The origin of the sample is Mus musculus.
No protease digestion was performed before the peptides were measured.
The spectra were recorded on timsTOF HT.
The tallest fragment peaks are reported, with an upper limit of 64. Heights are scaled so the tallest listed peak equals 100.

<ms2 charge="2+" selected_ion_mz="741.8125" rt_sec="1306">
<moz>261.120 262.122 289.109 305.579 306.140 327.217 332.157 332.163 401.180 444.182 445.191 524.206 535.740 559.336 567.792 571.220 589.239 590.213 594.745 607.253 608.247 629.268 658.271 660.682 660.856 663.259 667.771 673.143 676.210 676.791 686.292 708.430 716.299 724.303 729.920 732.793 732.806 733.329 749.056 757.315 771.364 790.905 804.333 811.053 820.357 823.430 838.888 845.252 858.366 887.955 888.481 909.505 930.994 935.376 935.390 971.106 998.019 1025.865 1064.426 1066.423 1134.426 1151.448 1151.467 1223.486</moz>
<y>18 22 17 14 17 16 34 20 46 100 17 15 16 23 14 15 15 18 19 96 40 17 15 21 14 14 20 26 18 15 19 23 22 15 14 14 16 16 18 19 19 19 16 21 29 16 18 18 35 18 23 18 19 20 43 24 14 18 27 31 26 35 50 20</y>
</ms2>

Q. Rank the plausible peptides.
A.
  (+42.01)-AFASEDNVYHSSN, near certain

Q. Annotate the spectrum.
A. 261.120 -> b2, 289.109 -> y3-H2O, 332.163 -> b3, 401.180 -> b4-H2O, 444.182 -> y4, 524.206 -> y9-NH3++, 589.239 -> y5-H2O, 590.213 -> y5-NH3, 607.253 -> y5, 663.259 -> b6, 732.806 -> precursor-H2O++, 820.357 -> y7, 858.366 -> b8-H2O, 935.390 -> y8, 1064.426 -> y9, 1134.426 -> y10-NH3, 1151.467 -> y10